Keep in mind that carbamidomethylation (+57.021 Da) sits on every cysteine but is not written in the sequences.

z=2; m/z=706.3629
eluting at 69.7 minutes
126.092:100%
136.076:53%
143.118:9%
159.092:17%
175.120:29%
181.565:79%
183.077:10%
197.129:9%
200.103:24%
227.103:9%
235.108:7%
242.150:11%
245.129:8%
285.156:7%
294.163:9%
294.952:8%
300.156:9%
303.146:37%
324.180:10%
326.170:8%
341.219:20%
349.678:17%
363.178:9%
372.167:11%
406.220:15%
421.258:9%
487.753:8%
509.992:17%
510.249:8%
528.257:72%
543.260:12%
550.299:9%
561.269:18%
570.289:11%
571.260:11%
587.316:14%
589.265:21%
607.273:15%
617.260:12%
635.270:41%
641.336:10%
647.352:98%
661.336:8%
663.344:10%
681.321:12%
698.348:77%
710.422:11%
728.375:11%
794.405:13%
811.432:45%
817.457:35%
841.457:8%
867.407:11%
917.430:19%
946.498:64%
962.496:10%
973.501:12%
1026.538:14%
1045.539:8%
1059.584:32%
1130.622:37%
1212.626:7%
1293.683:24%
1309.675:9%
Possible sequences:
1. AQWGQISIPQHF (0.99)
Mods: none
Cleavages seen: 7 of 11
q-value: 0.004
Source protein: Methylenetetrahydrofolate reductase 2 (MET13, P53128)
Taxon: Saccharomyces cerevisiae
Measured neutral mass: 1410.711 Da
Termini: one end was not made by the enzyme
Fragment assignments: 528.26 is y4, 303.15 is y2, 200.10 is b2, 159.09 is imm W, 1026.54 is y9, 571.26 is b5, 728.38 is y6, 183.08 is b2-NH3, 641.34 is y5, 510.25 is y4-H2O, 841.46 is y7, 1212.63 is y10

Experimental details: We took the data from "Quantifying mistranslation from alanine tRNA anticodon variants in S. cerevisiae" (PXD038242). Origin (species): Saccharomyces cerevisiae. Recorded for this sample: material: cells; medium: medium lacking leucine and uracil. Digestion of the proteins employed trypsin. Which instrument and fragmentation? Orbitrap Eclipse and HCD.